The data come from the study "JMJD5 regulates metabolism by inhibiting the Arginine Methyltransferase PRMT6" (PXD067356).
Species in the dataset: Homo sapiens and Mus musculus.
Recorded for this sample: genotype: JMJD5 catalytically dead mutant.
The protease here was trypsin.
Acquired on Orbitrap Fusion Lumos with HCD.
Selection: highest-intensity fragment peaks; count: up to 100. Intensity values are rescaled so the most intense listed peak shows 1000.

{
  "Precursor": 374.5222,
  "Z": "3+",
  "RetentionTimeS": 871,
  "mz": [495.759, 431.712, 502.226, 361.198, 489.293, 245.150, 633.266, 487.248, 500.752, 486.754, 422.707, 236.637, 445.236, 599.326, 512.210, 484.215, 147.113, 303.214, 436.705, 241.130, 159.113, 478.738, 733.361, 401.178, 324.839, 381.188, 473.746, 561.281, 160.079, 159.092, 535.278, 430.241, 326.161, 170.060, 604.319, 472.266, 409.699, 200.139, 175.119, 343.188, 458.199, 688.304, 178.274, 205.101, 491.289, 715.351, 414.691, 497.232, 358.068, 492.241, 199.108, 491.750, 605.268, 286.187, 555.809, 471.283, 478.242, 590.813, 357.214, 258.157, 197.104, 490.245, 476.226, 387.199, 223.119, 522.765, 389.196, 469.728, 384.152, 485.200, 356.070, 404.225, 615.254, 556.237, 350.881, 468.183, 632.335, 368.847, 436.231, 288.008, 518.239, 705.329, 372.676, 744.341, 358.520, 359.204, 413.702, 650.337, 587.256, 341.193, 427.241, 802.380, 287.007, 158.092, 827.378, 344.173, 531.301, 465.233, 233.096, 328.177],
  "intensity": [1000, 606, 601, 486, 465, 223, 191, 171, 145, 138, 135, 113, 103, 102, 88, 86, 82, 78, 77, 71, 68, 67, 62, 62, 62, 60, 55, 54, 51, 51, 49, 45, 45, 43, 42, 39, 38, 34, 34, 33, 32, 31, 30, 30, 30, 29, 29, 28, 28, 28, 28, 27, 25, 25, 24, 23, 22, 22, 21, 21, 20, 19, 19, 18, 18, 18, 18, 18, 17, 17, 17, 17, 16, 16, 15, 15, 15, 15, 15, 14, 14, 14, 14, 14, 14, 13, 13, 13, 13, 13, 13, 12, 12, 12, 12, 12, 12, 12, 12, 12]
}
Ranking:
1. MTREDWRK, probability 99%
Elemental formula: C47H76N16O14S
Precursor mass error: +0.0 ppm
Explained intensity: 61%
Backbone bonds with an ion: 7 of 7
Order not fixed by the main ion series: none
Matched peaks: 147.113 = y(1), 303.214 = y(2), 489.293 = y(3), 245.150 = y(3)++, 604.319 = y(4), 733.361 = y(5), 445.236 = y(6)++, 495.759 = y(7)++, 233.096 = b(2), 389.196 = b(3), 518.239 = b(4), 633.266 = b(5), 286.187 = y(2)-NH3, 471.283 = y(3)-H2O, 472.266 = y(3)-NH3, 236.637 = y(3)-NH3++, 715.351 = y(5)-H2O, 436.231 = y(6)-H2O++, 486.754 = y(7)-H2O++, 487.248 = y(7)-NH3++, 615.254 = b(5)-H2O, 205.101 = a(2), 361.198 = a(3), 490.245 = a(4), 605.268 = a(5), 368.847 = p-NH3+++, 561.281 = p++, 258.157 = int(TR), 343.188 = int(WR), 387.199 = int(TRE), 401.178 = int(RED), 502.226 = int(TRED), 587.256 = int(REDW), 159.092 = imm. W